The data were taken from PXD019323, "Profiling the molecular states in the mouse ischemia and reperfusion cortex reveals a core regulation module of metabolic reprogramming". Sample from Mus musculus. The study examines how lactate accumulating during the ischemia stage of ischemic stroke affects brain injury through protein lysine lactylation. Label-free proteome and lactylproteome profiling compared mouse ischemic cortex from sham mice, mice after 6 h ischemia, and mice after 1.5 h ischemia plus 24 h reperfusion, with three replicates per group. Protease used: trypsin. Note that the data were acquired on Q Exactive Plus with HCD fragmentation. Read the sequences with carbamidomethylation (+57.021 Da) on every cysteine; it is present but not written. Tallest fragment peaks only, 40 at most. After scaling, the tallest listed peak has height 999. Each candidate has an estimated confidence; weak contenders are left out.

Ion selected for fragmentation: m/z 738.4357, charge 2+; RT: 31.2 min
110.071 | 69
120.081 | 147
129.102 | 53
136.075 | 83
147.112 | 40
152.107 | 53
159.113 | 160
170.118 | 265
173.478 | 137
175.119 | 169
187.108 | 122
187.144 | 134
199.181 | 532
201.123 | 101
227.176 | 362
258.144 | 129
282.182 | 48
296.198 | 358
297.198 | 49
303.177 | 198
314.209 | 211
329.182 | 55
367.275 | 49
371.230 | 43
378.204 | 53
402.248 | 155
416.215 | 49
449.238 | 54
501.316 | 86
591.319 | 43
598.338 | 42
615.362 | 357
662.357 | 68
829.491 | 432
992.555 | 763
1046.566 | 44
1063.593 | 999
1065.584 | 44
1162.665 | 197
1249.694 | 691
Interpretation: LLSVAYK(hib)NVVGAR
Chance of being right: 90%
Modifications: hydroxyisobutyrylation on K7
Elemental formula: C67H114N18O19
Monoisotopic mass: 1474.8508 Da
Matched intensity: 84%
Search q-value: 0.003
Cleavage: one end was not made by the enzyme
Order not shown by the fragments: G11-A12
Ions assigned:
immonium Y: 136.075
int(SV-28): 159.113
y1: 175.119
int(SV): 187.108
a2: 199.181
int(LS): 201.123
b2: 227.176
int(SVA): 258.144
b3-18: 296.198
y3: 303.177
b3: 314.209
int(K(hib)N): 329.182
int(LSVA): 371.230
int(YK(hib)): 378.204
y4: 402.248
int(AYK(hib)): 449.238
y5: 501.316
int(YK(hib)NV): 591.319
y6-17: 598.338
y6: 615.362
y7: 829.491
y8: 992.555
y9-17: 1046.566
y9: 1063.593
y10: 1162.665
y11: 1249.694